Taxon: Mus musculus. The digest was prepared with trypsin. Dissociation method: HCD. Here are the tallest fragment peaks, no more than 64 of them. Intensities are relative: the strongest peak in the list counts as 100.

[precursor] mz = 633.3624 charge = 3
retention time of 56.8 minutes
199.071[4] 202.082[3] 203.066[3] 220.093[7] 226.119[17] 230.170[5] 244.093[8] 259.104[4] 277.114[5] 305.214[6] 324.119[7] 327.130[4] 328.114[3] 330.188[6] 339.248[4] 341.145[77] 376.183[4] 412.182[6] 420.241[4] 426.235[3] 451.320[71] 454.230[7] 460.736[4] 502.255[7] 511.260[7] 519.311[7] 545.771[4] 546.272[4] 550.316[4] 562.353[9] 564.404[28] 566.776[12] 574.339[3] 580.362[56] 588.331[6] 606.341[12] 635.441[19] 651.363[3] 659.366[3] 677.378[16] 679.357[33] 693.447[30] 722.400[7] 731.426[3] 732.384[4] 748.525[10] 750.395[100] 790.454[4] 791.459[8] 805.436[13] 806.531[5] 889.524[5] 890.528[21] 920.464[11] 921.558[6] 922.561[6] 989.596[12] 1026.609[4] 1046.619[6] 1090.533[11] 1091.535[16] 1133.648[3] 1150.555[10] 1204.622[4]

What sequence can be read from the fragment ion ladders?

The precursor's neutral mass is 1897.065 Da, given m/z 633.3624 and charge 3+.

y series (read from the C-terminus; start 19.018, water plus a proton):
y1 451.320: +432.302 = K(+304.21)
y2 564.404: +113.084 = L/I
y3 635.441: +71.037 = A
y4 748.525: +113.084 = L/I
MH+ minus the last y ion: 1149.55 = an unresolved gap

Stepping through the b ions from the N-terminus, beginning from a proton (1.007):
b1 420.241: +419.234 = D with the terminal +304.21
b2 519.311: +99.070 = V
b3 606.341: +87.030 = S
b4 677.378: +71.037 = A
b5 805.436: +128.058 = Q
b6 920.464: +115.028 = D
b8 1150.555: +230.091 = a mass that would fit E + T, or M + V

So far the sequence reads [TMTpro]-DVSAQD[230.091]LALK[TMTpro], with masses in place of the unread parts. L stands for leucine or isoleucine, which have the same mass.

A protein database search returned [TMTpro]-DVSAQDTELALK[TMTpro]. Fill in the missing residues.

- TE: calculated 230.090, observed 230.091
Its calculated mass is 1897.065 Da, and the precursor gives 1897.065.

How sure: 0.99
Peak identities: y1 at 451.320, y2 at 564.404, y3 at 635.441, y4 at 748.525, b1 at 420.241, b2 at 519.311, b3 at 606.341, b4 at 677.378, b5 at 805.436, b6 at 920.464, b8 at 1150.555, b3-18 at 588.331, b4-18 at 659.366, cleaved tag at 305.214